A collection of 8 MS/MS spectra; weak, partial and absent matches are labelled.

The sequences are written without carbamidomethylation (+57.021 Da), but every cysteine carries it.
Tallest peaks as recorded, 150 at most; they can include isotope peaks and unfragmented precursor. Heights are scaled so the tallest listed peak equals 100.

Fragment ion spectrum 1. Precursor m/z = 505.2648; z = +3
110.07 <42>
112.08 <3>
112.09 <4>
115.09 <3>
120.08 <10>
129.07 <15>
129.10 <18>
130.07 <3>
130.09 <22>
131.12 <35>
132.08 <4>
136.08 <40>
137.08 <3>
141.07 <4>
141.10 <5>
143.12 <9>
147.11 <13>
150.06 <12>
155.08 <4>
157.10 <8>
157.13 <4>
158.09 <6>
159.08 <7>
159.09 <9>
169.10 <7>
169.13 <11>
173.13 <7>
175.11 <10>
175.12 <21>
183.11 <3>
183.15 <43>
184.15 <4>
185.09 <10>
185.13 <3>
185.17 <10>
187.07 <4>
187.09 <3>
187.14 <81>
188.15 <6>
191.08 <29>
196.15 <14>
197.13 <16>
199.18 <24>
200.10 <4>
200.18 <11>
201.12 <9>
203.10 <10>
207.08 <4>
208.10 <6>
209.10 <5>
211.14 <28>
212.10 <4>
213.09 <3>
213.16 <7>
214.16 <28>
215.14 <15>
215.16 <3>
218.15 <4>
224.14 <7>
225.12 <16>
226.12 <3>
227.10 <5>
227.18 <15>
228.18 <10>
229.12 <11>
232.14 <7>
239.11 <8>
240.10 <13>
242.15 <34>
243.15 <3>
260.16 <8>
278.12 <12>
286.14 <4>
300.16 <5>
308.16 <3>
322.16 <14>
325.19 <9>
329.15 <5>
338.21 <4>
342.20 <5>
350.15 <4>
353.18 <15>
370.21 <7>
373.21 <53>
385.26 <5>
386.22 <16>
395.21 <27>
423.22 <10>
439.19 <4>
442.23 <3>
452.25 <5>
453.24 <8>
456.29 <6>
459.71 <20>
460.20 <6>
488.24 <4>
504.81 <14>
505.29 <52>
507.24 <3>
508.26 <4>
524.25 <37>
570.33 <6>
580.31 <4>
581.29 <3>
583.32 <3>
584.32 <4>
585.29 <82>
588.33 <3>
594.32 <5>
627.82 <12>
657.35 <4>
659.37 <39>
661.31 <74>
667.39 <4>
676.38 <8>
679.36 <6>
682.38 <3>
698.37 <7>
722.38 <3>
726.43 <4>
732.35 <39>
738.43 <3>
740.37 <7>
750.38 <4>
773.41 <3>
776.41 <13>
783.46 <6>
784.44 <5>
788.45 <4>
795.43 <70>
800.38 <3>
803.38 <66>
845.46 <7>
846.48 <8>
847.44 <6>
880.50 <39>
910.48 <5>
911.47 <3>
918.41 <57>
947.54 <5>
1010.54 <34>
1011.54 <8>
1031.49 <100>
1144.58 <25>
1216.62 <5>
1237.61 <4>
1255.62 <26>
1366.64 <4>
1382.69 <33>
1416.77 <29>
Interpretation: IQQILDAAHEYGR, 0.99
Matched intensity: 40%; Protein's organism: Streptomyces rimosus
Assigned peaks:
m/z 110.07: immonium H
m/z 112.09: immonium R-NH3
m/z 136.08: immonium Y
m/z 137.08: immonium Y iso1
m/z 158.09: y_1-NH3
m/z 159.08: int(DA-CO)
m/z 175.12: y_1
m/z 187.07: int(DA)
m/z 199.18: int(IL-CO)
m/z 201.12: int(LD-CO)
m/z 209.10: int(AH)
m/z 214.16: a_2
m/z 215.16: a_2 iso1
m/z 224.14: b_2-H2O
m/z 225.12: b_2-NH3
m/z 227.18: int(IL)
m/z 229.12: int(LD)
m/z 232.14: y_2
m/z 242.15: b_2
m/z 243.15: b_2 iso1
m/z 300.16: int(LDA)
m/z 322.16: y_5-H2O^2+
m/z 342.20: int(ILD)
m/z 353.18: b_3-NH3
m/z 370.21: b_3
m/z 395.21: y_3
m/z 459.71: y_8^2+
m/z 507.24: y_9-H2O^2+
m/z 524.25: y_4
m/z 627.82: y_11-H2O^2+
m/z 661.31: y_5
m/z 732.35: y_6
m/z 803.38: y_7
m/z 918.41: y_8
m/z 1031.49: y_9
m/z 1144.58: y_10
m/z 1255.62: y_11-NH3
m/z 1382.69: y_12-H2O

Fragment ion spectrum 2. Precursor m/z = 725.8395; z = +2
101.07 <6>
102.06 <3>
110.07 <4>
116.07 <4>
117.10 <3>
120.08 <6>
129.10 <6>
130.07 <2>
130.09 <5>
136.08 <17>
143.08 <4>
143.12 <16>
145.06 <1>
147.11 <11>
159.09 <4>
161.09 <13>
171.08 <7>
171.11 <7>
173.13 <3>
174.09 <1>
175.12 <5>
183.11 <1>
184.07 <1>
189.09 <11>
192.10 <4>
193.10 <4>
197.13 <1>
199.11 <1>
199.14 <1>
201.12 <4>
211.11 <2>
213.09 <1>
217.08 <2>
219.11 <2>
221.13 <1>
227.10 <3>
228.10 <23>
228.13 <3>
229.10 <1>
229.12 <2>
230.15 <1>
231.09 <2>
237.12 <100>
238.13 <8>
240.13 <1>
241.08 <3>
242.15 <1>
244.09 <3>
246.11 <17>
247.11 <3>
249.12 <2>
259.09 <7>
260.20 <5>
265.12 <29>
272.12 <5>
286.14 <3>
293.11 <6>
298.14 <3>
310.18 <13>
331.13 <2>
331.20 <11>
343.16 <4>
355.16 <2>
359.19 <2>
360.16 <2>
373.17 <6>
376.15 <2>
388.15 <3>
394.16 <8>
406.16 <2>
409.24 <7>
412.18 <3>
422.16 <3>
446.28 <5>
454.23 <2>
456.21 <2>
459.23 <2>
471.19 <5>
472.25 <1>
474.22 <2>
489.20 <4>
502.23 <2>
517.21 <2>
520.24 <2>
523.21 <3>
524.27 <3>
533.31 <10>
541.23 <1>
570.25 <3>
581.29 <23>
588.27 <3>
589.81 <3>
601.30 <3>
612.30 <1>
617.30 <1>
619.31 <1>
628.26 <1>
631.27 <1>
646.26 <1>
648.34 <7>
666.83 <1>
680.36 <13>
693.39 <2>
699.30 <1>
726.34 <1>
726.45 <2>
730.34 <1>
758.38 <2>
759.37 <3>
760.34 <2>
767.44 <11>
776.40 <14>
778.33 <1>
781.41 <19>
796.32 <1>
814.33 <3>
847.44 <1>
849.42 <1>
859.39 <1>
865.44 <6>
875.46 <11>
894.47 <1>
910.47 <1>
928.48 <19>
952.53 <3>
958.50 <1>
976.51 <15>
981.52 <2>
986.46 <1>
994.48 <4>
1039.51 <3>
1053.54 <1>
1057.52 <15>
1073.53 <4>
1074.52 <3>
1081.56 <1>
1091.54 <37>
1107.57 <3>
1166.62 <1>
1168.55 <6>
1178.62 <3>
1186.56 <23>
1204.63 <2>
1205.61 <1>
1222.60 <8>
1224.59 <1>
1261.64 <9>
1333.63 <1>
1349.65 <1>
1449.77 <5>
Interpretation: TYEEFTVGDVYK, 0.99
Matched intensity: 47%; Protein's organism: Streptomyces rimosus
Assigned peaks:
m/z 102.06: immonium E
m/z 120.08: immonium F
m/z 129.10: y_1-H2O
m/z 130.09: y_1-NH3
m/z 136.08: immonium Y
m/z 147.11: y_1
m/z 173.13: int(TV-CO)
m/z 183.11: int(TV-H2O)
m/z 201.12: int(TV)
m/z 221.13: int(FT-CO)
m/z 237.12: a_2
m/z 238.13: a_2 iso1
m/z 241.08: int(EE-H2O)
m/z 249.12: int(FT)
m/z 259.09: int(EE)
m/z 265.12: b_2
m/z 272.12: int(VGD)
m/z 293.11: int(YE)
m/z 310.18: y_2
m/z 373.17: int(TVGD)
m/z 376.15: b_3-H2O
m/z 394.16: b_3
m/z 406.16: int(EEF)
m/z 409.24: y_3
m/z 422.16: int(YEE)
m/z 523.21: b_4
m/z 524.27: y_4
m/z 581.29: y_5
m/z 680.36: y_6
m/z 781.41: y_7
m/z 910.47: y_8-H2O
m/z 928.48: y_8
m/z 1039.51: y_9-H2O
m/z 1057.52: y_9
m/z 1168.55: y_10-H2O
m/z 1186.56: y_10

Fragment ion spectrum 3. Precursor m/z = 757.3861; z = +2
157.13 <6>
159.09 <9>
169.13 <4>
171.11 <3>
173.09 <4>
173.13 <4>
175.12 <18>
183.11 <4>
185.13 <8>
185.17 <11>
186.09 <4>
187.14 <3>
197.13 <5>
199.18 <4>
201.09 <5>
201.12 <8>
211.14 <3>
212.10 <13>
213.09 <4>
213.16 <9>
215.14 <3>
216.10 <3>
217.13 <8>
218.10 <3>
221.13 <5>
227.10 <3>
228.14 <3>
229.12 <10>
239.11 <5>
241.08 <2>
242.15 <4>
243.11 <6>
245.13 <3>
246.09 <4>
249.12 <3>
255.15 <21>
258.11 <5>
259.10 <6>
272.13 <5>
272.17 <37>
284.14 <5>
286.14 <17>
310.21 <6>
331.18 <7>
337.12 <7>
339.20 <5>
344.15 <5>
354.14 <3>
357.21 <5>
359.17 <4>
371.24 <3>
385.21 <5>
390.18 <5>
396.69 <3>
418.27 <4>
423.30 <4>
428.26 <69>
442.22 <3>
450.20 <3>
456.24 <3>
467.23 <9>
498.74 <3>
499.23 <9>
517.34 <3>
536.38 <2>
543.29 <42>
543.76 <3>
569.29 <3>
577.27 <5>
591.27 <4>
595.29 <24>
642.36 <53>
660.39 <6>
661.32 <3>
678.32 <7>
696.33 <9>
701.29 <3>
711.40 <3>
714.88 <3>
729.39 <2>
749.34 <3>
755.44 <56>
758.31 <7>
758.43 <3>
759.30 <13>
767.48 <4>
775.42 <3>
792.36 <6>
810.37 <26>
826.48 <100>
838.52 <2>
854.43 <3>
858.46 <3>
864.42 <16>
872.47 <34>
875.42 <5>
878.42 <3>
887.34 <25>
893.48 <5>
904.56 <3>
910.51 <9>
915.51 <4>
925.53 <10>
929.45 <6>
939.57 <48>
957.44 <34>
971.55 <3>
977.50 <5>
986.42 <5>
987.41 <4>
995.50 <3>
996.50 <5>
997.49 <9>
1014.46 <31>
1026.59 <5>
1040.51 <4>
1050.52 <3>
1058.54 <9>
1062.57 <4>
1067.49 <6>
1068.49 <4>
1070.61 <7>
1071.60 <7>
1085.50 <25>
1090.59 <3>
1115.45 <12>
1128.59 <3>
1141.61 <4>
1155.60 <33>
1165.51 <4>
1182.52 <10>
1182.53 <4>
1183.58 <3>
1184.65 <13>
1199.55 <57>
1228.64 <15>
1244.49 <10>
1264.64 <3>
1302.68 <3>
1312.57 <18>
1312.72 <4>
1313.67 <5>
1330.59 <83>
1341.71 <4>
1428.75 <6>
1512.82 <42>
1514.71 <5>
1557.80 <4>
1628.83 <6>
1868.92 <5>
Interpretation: GGPFPWPDGFAPIR, 0.60; else GGPFPWPDGFAIPR, 0.25
These differ by one swap of neighbours.
Assigned peaks, assuming the first:
m/z 159.09: immonium W
m/z 175.12: y_1
m/z 212.10: b_3
m/z 331.18: a_4
m/z 359.17: b_4
m/z 660.39: y_6
m/z 872.47: y_8
m/z 1058.54: y_9
m/z 1155.60: y_10
m/z 1302.68: y_11

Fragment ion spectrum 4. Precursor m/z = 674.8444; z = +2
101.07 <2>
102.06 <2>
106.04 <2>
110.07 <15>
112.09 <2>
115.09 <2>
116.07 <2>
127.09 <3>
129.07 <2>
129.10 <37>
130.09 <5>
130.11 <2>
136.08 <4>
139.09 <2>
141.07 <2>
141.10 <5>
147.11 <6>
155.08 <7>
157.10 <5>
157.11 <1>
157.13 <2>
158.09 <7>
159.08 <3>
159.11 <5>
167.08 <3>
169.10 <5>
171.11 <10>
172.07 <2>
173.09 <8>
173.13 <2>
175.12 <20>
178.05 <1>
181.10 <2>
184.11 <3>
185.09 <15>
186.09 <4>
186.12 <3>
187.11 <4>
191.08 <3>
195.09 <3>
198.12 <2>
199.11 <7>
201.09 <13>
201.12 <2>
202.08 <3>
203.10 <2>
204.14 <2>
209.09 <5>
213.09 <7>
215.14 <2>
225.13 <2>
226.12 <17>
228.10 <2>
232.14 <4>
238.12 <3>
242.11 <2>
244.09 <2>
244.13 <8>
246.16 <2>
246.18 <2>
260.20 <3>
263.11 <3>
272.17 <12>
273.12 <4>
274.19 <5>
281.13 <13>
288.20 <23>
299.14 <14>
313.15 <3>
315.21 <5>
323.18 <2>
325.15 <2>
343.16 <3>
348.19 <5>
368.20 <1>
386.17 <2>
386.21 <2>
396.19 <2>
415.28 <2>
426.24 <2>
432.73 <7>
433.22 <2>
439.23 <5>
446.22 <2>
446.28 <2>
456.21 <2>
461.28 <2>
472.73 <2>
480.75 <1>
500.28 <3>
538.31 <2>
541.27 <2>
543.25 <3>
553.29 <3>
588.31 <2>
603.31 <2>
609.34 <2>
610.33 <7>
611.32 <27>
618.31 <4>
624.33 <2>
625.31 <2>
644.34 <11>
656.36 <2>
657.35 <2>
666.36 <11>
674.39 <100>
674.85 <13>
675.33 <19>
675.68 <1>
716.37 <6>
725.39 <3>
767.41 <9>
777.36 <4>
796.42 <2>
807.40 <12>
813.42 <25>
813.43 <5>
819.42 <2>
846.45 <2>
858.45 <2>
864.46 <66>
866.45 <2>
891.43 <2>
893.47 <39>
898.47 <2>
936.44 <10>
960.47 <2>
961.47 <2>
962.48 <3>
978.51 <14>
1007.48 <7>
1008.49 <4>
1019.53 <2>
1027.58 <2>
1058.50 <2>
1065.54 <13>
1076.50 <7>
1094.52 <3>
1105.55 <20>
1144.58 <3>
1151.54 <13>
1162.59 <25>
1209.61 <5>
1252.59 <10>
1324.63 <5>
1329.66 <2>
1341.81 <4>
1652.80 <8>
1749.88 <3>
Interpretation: DKPDPATYIGSGK, 0.90
Matched intensity: 17%; Protein's organism: Streptomyces rimosus
Assigned peaks:
m/z 129.10: y_1-H2O
m/z 130.09: y_1-NH3
m/z 130.11: y_1-H2O iso1
m/z 136.08: immonium Y
m/z 147.11: y_1
m/z 186.12: y_2-H2O
m/z 187.11: y_2-NH3
m/z 204.14: y_2
m/z 226.12: b_2-H2O
m/z 244.13: b_2
m/z 348.19: y_4
m/z 456.21: b_4
m/z 461.28: y_5
m/z 553.29: y_11^2+
m/z 624.33: y_6
m/z 725.39: y_7
m/z 796.42: y_8
m/z 893.47: y_9
m/z 1058.50: b_10
m/z 1105.55: y_11

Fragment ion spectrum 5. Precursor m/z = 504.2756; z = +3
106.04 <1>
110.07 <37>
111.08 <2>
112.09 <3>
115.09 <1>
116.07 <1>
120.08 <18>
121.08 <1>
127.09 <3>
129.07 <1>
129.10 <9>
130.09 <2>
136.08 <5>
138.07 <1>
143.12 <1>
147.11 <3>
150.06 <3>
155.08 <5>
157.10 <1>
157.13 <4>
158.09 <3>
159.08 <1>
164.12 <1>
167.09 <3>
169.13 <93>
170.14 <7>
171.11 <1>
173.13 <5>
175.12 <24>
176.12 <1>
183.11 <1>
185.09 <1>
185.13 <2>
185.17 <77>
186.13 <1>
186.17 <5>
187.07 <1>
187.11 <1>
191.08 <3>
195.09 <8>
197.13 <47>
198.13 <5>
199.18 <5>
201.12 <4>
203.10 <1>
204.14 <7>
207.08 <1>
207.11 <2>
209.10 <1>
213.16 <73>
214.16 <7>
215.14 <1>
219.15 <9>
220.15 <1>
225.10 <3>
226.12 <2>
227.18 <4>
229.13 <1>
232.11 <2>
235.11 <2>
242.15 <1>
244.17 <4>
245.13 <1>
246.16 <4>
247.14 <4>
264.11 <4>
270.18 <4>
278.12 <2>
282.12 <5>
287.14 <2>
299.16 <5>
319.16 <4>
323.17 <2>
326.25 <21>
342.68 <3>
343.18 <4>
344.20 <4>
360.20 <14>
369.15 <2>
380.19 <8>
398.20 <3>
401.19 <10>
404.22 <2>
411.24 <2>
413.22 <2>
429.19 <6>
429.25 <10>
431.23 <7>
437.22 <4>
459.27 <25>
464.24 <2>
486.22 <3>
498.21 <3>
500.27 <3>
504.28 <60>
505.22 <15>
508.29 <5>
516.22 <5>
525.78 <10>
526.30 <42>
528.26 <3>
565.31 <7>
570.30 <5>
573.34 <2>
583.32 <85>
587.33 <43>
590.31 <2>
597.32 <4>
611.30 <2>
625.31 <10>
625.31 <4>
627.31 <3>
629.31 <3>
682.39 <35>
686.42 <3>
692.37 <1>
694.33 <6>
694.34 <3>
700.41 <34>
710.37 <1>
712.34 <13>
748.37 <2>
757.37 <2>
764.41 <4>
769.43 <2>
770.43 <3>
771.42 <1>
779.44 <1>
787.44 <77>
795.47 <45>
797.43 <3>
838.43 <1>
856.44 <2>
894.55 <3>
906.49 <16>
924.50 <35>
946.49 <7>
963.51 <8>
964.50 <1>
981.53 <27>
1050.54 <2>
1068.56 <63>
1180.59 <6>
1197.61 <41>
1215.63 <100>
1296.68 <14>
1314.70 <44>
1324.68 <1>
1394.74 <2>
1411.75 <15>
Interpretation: VPVFSGHSLQVNAR, 0.99
Matched intensity: 57%; Protein's organism: Streptomyces rimosus
Assigned peaks:
m/z 110.07: immonium H
m/z 111.08: immonium H iso1
m/z 112.09: immonium R-NH3
m/z 120.08: immonium F
m/z 121.08: immonium F iso1
m/z 158.09: y_1-NH3
m/z 167.09: int(GH-CO)
m/z 169.13: a_2
m/z 170.14: a_2 iso1
m/z 173.13: int(SL-CO)
m/z 175.12: y_1
m/z 176.12: y_1 iso1
m/z 183.11: int(SL-H2O)
m/z 195.09: int(GH)
m/z 197.13: b_2
m/z 198.13: b_2 iso1
m/z 201.12: int(SL)
m/z 207.11: int(FS-CO)
m/z 219.15: int(VF-CO)
m/z 220.15: int(VF-CO) iso1
m/z 225.10: int(HS)
m/z 229.13: y_2-NH3
m/z 235.11: int(FS)
m/z 242.15: int(LQ)
m/z 246.16: y_2
m/z 247.14: int(VF)
m/z 264.11: int(SGH-H2O)
m/z 282.12: int(SGH)
m/z 343.18: y_3-NH3
m/z 344.20: int(PVF)
m/z 360.20: y_3
m/z 369.15: int(SGHS)
m/z 413.22: int(QVNA)
m/z 429.19: int(FSGH)
m/z 431.23: int(PVFS)
m/z 459.27: y_4
m/z 504.28: precursor^3+
m/z 525.78: y_10-H2O^2+
m/z 570.30: y_5-NH3
m/z 625.31: int(PVFSGH)
m/z 700.41: y_6
m/z 769.43: y_7-H2O
m/z 787.44: y_7
m/z 906.49: b_9-H2O
m/z 924.50: b_9
m/z 963.51: y_9-H2O
m/z 964.50: y_9-NH3
m/z 981.53: y_9
m/z 1068.56: y_10
m/z 1197.61: y_11-H2O
m/z 1215.63: y_11
m/z 1296.68: y_12-H2O
m/z 1314.70: y_12
m/z 1411.75: y_13

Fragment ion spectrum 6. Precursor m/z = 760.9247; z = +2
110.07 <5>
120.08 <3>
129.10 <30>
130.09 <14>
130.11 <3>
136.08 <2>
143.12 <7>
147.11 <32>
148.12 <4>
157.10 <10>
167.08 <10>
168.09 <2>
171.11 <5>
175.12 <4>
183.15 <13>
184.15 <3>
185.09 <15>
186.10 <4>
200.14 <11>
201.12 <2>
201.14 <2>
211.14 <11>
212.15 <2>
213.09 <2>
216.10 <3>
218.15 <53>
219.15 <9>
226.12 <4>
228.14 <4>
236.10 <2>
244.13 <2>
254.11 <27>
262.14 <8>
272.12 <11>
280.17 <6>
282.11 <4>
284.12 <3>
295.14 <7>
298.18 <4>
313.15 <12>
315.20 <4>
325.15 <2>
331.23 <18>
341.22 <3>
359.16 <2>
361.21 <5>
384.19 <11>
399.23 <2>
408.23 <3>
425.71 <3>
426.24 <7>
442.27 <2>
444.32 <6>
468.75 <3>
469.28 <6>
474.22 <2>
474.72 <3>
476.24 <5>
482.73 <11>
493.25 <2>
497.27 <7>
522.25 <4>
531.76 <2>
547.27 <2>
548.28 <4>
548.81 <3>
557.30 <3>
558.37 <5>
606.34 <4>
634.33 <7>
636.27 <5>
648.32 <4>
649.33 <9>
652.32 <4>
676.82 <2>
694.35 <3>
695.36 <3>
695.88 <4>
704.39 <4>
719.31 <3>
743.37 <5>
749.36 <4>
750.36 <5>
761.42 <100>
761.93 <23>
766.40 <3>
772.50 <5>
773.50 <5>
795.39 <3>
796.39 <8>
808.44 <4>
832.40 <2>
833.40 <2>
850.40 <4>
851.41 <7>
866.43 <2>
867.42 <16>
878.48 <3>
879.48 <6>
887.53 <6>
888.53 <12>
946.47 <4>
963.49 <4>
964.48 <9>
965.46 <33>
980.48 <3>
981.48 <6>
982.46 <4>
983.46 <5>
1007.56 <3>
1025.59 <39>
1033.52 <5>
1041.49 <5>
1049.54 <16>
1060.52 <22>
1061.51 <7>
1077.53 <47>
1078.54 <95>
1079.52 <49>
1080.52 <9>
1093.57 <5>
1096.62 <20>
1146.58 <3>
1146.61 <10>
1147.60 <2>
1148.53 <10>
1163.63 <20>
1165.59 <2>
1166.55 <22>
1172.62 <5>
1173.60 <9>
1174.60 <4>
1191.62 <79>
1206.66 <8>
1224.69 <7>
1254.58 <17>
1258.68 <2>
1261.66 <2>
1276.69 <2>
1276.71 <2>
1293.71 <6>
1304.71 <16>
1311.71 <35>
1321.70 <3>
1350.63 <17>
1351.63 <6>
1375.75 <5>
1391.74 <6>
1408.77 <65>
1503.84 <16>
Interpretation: LPSQAHDTLNLIAK, 0.99
Matched intensity: 30%; Protein's organism: Streptomyces rimosus
Assigned peaks:
m/z 110.07: immonium H
m/z 129.10: y_1-H2O
m/z 130.09: y_1-NH3
m/z 130.11: y_1-H2O iso1
m/z 147.11: y_1
m/z 148.12: y_1 iso1
m/z 183.15: a_2
m/z 184.15: a_2 iso1
m/z 200.14: y_2-H2O
m/z 201.12: y_2-NH3
m/z 201.14: y_2-H2O iso1
m/z 211.14: b_2
m/z 212.15: b_2 iso1
m/z 218.15: y_2
m/z 219.15: y_2 iso1
m/z 280.17: b_3-H2O
m/z 295.14: int(PSQ-H2O)
m/z 298.18: b_3
m/z 313.15: int(PSQ)
m/z 331.23: y_3
m/z 341.22: int(LNL)
m/z 384.19: int(PSQA)
m/z 408.23: b_4-H2O
m/z 425.71: b_8^2+
m/z 426.24: b_4
m/z 442.27: int(TLNL)
m/z 444.32: y_4
m/z 469.28: a_5
m/z 497.27: b_5
m/z 558.37: y_5
m/z 606.34: a_6
m/z 634.33: b_6
m/z 695.88: y_13-NH3^2+
m/z 704.39: y_13^2+
m/z 749.36: b_7
m/z 772.50: y_7
m/z 832.40: b_8-H2O
m/z 833.40: b_8-H2O iso1
m/z 850.40: b_8
m/z 887.53: y_8
m/z 946.47: b_9-NH3
m/z 963.49: b_9
m/z 1007.56: y_9-NH3
m/z 1049.54: a_10
m/z 1060.52: b_10-NH3
m/z 1077.53: b_10
m/z 1172.62: b_11-H2O
m/z 1173.60: b_11-NH3
m/z 1174.60: b_11-NH3 iso1
m/z 1206.66: y_11-NH3

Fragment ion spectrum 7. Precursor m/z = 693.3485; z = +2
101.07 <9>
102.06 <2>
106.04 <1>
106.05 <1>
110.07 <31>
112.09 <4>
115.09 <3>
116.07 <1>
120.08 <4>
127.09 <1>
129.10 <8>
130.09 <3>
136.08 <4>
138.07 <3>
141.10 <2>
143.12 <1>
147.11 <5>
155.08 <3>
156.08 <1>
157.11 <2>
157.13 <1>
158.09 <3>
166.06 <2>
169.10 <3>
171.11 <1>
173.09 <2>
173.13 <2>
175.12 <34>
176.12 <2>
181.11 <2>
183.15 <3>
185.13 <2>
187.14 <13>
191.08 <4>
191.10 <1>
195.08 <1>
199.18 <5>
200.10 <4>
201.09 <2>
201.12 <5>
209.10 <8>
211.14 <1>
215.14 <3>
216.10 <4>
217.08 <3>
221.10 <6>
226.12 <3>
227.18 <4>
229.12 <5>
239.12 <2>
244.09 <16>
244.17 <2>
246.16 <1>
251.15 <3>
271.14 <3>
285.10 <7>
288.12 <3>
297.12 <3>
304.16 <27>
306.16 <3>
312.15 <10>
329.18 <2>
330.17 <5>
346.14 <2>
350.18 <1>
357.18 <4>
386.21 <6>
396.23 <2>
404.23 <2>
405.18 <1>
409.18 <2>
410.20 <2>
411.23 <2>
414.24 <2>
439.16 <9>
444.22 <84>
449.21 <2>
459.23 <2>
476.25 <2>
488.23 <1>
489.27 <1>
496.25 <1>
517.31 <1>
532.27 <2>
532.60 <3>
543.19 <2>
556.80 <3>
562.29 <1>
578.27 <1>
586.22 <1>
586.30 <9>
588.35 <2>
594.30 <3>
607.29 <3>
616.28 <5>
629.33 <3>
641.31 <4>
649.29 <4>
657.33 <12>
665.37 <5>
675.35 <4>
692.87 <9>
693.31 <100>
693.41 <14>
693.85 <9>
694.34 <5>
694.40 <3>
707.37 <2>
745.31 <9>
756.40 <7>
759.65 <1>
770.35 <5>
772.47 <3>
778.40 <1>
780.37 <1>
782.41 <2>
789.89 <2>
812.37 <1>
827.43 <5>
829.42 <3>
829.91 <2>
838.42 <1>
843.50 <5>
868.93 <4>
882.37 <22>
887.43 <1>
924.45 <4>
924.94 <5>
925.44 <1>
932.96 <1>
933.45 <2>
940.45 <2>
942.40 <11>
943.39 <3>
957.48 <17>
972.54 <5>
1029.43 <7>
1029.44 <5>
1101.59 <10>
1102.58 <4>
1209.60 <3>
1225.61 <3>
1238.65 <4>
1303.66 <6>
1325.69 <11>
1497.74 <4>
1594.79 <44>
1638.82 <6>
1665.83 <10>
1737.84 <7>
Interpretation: M(ox)HEEAALALGATR, 0.85; else LDTVNSVAPEQGR, 0.05
More than one peptide fits the precursor and some of the fragments.
Matched intensity: 15%; Protein's organism: Streptomyces rimosus
Assigned peaks, assuming the first:
m/z 102.06: immonium E
m/z 110.07: immonium H
m/z 112.09: immonium R-NH3
m/z 157.11: y_1-H2O
m/z 158.09: y_1-NH3
m/z 175.12: y_1
m/z 176.12: y_1 iso1
m/z 221.10: b_2-CH4SO
m/z 285.10: b_2
m/z 386.21: y_4-H2O
m/z 404.23: y_4
m/z 517.31: y_5
m/z 543.19: b_4
m/z 588.35: y_6
m/z 772.47: y_8
m/z 843.50: y_9
m/z 972.54: y_10
m/z 1101.59: y_11
m/z 1238.65: y_12

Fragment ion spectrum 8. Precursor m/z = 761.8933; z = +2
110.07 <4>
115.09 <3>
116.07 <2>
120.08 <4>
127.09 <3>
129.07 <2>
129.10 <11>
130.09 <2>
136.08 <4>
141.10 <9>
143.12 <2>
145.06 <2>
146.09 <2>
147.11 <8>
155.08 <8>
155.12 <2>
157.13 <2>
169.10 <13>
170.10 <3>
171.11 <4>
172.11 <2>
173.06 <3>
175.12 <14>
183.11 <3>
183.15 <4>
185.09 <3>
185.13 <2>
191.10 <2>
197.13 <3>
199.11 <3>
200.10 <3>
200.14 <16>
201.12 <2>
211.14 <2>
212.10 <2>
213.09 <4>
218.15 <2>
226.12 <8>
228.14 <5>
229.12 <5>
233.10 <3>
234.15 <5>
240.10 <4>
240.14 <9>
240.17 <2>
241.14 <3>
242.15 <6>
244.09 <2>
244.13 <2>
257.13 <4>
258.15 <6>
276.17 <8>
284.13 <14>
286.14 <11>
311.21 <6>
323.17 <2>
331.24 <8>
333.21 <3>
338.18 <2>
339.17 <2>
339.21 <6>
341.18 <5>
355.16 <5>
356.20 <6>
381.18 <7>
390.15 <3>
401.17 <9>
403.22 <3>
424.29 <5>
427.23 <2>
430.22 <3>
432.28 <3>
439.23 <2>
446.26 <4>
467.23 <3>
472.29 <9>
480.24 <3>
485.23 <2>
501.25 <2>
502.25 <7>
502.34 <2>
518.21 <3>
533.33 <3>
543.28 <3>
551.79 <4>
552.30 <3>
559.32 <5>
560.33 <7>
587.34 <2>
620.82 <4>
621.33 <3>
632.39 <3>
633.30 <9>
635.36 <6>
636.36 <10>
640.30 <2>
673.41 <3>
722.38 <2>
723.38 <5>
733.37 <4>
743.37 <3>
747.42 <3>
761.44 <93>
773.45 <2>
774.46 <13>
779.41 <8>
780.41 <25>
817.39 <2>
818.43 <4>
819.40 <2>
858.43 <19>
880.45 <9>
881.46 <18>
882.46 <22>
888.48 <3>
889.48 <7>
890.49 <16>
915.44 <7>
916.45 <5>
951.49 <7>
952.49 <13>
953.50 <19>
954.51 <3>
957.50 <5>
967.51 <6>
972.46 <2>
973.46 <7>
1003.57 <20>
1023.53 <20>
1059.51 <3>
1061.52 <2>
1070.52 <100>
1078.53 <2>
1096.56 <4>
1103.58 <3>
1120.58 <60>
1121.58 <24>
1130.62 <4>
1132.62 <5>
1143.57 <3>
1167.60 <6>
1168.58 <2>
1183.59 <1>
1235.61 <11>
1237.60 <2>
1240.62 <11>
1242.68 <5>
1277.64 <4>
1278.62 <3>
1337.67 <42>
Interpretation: NLQAEGYDVTVVSK, 0.90
Matched intensity: 9%; Protein's organism: Streptomyces rimosus
Assigned peaks:
m/z 129.10: y_1-H2O
m/z 130.09: y_1-NH3
m/z 136.08: immonium Y
m/z 147.11: y_1
m/z 200.14: a_2
m/z 228.14: b_2
m/z 234.15: y_2
m/z 333.21: y_3
m/z 338.18: b_3-H2O
m/z 339.17: b_3-NH3
m/z 356.20: b_3
m/z 427.23: b_4
m/z 432.28: y_4
m/z 533.33: y_5
m/z 747.42: y_7
m/z 967.51: y_9
m/z 972.46: b_9-H2O
m/z 1096.56: y_10
m/z 1167.60: y_11
m/z 1277.64: y_12-H2O
m/z 1278.62: y_12-NH3

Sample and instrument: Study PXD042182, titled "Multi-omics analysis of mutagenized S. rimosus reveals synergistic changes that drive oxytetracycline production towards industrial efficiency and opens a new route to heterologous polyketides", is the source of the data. Organism of origin: Streptomyces rimosus subsp. rimosus. Enzyme: trypsin. Tandem mass spectra were obtained on Q Exactive HF. Note that fragments of known charge are reported as if singly charged.